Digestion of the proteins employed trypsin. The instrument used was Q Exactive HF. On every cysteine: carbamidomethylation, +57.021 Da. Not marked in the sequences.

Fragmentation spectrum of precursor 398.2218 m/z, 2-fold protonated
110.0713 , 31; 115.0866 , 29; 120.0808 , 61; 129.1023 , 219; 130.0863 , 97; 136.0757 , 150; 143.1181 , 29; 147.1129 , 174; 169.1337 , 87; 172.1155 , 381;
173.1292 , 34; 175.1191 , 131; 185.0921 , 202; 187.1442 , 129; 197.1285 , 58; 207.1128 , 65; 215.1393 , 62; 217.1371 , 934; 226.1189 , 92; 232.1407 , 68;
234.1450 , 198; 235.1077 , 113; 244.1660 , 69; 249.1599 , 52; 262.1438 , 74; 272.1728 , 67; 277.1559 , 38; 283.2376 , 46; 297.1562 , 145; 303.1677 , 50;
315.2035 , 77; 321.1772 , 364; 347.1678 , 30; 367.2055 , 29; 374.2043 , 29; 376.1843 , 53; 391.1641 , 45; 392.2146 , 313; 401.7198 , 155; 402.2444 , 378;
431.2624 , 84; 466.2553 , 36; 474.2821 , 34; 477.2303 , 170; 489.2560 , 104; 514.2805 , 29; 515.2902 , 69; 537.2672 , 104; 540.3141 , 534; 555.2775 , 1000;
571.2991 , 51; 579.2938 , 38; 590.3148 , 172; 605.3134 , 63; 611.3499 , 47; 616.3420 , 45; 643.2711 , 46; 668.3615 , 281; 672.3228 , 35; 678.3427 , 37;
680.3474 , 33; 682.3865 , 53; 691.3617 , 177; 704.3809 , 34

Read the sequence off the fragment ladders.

With a charge of 2+, the precursor at m/z 398.2218 amounts to 794.429 Da as a neutral molecule.

y series | from C-terminus | start H2O + H+ (19.018):
y1 147.1129: +128.0951 = K
y2 244.1660: +97.0531 = P
y3 315.2035: +71.0375 = A
y5 540.3141: +225.1106 = a gap (could be P + Q, in either order)
y6 611.3499: +71.0358 = A
y7 682.3865: +71.0366 = A
From the last y ion to the whole peptide (MH+): 113.05 = A with the terminal +42.01

Partial sequence: [Acetyl]-AAA{225.1106}APK.

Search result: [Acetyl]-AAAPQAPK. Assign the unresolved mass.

225.1106: PQ, 225.111 by calculation
Its calculated mass is 794.429 Da, and the precursor gives 794.429.

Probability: 99%
Fragment assignments:
147.1129,y1
244.1660,y2
315.2035,y3
540.3141,y5
611.3499,y6
682.3865,y7
185.0921,b2
129.1023,y1-H2O
130.0863,y1-NH3
262.1438,y5-NH3++